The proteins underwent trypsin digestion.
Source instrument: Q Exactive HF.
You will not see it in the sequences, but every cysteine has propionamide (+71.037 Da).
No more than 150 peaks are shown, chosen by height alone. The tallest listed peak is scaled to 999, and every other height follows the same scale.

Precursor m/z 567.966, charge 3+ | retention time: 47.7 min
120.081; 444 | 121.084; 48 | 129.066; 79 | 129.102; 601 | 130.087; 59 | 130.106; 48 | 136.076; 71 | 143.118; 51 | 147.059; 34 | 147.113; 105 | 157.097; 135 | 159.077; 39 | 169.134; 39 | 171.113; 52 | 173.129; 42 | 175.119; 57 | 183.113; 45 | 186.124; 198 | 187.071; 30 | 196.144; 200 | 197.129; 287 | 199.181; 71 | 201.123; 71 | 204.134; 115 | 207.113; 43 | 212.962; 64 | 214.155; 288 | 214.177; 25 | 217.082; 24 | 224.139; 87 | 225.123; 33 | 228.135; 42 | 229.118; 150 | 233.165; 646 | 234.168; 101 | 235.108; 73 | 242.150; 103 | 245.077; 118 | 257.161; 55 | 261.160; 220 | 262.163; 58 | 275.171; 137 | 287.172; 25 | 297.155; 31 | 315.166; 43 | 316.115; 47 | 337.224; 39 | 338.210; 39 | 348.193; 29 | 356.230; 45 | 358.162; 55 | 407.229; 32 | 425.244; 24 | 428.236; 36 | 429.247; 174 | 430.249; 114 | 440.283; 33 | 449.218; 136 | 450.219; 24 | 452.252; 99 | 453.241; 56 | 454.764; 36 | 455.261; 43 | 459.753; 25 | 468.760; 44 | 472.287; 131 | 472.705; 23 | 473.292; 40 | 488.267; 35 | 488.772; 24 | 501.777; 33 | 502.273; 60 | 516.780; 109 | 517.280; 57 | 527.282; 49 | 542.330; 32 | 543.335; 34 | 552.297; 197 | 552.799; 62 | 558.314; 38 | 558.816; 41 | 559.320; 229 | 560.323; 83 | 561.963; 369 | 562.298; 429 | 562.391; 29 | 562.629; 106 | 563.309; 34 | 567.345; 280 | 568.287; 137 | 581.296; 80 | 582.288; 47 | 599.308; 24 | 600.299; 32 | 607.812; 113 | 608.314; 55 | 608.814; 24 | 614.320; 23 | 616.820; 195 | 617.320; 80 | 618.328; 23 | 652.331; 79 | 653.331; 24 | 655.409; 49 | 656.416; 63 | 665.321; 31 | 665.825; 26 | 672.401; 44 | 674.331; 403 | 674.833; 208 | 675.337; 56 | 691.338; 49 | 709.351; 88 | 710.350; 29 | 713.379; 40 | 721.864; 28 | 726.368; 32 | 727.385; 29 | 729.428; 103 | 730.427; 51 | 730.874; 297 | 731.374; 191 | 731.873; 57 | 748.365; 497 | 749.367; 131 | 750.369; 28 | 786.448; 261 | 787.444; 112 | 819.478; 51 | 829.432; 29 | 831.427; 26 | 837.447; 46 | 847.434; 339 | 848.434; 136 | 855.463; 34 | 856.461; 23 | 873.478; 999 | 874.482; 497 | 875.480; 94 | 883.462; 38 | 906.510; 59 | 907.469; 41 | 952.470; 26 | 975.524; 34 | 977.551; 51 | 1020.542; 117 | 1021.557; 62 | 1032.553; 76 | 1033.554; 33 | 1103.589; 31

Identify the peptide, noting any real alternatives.
QILDEAGKVGELCAGK (99%)

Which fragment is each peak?
147.11 is y1, 204.13 is y2, 275.17 is y3, 449.22 is y4, 562.30 is y5, 691.34 is y6, 748.37 is y7, 847.43 is y8, 975.52 is y9, 488.27 is y9++, 1032.55 is y10, 516.78 is y10++, 1103.59 is y11, 552.30 is y11++, 616.82 is y12++, 674.33 is y13++, 730.87 is y14++, 242.15 is b2, 599.31 is b5, 855.46 is b8, 428.24 is b8++, 129.10 is y1-H2O, 130.09 is y1-NH3, 186.12 is y2-H2O, 257.16 is y3-H2O, 829.43 is y8-H2O, 607.81 is y12-H2O++, 665.32 is y13-H2O++, 721.86 is y14-H2O++, 224.14 is b2-H2O, 225.12 is b2-NH3, 337.22 is b3-H2O, 338.21 is b3-NH3, 452.25 is b4-H2O, 581.30 is b5-H2O, 652.33 is b6-H2O, 709.35 is b7-H2O, 837.45 is b8-H2O, 468.76 is b9-H2O++, 214.16 is a2, 561.96 is precursor-H2O+++, 129.07 is AG internal, 157.10 is VG internal, 159.08 is GE-CO internal, 187.07 is GE internal, 201.12 is LD-CO internal, 217.08 is DE-CO internal, 229.12 is LD internal, 245.08 is DE internal, 316.12 is DEA internal, 356.23 is AGKV internal, 358.16 is LDE internal, 130.11 is y1-H2O 13C, 450.22 is y4 13C, 488.77 is y9++ 13C, 517.28 is y10++ 13C, 552.80 is y11++ 13C, 608.31 is y12-H2O++ 13C, 608.81 is y12-H2O++ 13C2, 617.32 is y12++ 13C, 653.33 is b6-H2O 13C, 665.83 is y13-H2O++ 13C, 674.83 is y13++ 13C, 675.34 is y13++ 13C2, 710.35 is b7-H2O 13C, 731.37 is y14++ 13C, 731.87 is y14++ 13C2, 749.37 is y7 13C, 750.37 is y7 13C2, 848.43 is y8 13C, 856.46 is b8 13C, 1033.55 is y10 13C
Further peaks fit a co-eluting peptide: IFSGGLSPSLR (2+, m/z 567.32): 175.12 is y1, 261.16 is b2, 348.19 is b3, 472.29 is y4, 559.32 is y5, 672.40 is y6, 729.43 is y7, 786.45 is y8, 873.48 is y9, 1020.54 is y10